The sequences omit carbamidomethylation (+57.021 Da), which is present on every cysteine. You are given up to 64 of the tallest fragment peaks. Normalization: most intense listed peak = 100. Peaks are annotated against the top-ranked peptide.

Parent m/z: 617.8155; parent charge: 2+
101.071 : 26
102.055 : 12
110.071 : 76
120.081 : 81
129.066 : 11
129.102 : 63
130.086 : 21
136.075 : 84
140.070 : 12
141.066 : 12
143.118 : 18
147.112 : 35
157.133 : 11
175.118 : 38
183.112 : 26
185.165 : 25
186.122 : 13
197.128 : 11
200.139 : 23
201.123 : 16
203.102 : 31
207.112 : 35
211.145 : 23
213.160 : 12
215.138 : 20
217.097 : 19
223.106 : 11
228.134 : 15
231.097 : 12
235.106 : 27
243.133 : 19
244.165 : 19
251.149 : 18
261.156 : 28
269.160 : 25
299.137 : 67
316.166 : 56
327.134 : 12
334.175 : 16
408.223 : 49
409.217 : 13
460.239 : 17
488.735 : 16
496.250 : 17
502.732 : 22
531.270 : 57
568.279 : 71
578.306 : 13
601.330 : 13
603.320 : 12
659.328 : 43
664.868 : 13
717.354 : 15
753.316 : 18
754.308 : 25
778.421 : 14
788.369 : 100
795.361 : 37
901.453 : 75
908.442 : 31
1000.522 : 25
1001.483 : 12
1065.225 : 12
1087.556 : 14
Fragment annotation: y1+ +R at 175.118 | y4+ +PQM at 531.270 | y5+ +Q at 659.328 | y6+ +E at 788.369 | y7+ +I at 901.453 | y8+ +V at 1000.522 | y9+ +S at 1087.556 | b2+ +FS at 235.106 | b3+ +V at 334.175 | b2-H2O+ at 217.097 | b3-H2O+ at 316.166 | a2+ at 207.112 | immonium Q at 101.071 | immonium E at 102.055 | immonium F at 120.081
Rank 1: FSVIEQPQMR (99%)
Formula: C54H87N15O16S; Theoretical neutral mass: 1233.6176 Da; Share of listed intensity explained: 34%; Bonds covered: 7 of 9; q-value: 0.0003; Species: Marchantia polymorpha

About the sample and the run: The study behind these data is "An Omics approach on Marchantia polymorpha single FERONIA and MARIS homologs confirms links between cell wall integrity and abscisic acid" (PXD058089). Source species: Marchantia polymorpha. The proteins underwent trypsin digestion. Instrument used: Q Exactive Plus. Fragmentation used: HCD.